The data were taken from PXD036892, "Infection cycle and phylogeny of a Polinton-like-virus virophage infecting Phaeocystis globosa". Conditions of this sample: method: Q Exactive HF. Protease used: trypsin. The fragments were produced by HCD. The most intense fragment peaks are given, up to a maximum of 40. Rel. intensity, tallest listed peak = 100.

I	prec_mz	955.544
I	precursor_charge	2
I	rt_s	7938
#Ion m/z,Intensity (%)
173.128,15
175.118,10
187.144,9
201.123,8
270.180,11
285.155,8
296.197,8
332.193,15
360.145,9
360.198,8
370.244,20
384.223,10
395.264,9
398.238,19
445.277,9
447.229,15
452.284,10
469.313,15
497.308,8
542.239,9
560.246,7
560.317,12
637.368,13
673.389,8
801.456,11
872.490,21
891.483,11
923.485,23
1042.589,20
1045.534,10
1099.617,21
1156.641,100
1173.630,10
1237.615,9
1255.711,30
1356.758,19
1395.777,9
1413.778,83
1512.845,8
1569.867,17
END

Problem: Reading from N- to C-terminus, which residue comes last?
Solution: Residue: arginine (R).

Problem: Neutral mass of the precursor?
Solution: 1909.073 Da = 2 × (m/z − 1.00728).

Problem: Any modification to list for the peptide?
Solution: None to report.

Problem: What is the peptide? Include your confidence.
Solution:
1. VGLAGVGTVGGGIAQILSGQR (confidence 99%)

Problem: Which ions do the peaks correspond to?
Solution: 173.128 = internal-TV-CO, 175.118 = y1+, 201.123 = internal-TV, 270.180 = b3+, 285.155 = internal-AGVG, 360.198 = y3+, 370.244 = a5+, 398.238 = b5+, 447.229 = y4+, 469.313 = a6+, 497.308 = b6+, 560.317 = y5+, 637.368 = b8-H2O+, 673.389 = y6+, 801.456 = y7+, 872.490 = y8+, 1042.589 = y10+, 1099.617 = y11+, 1156.641 = y12+, 1255.711 = y13+, 1356.758 = y14+, 1395.777 = y15-H2O+, 1413.778 = y15+, 1512.845 = y16+, 1569.867 = y17+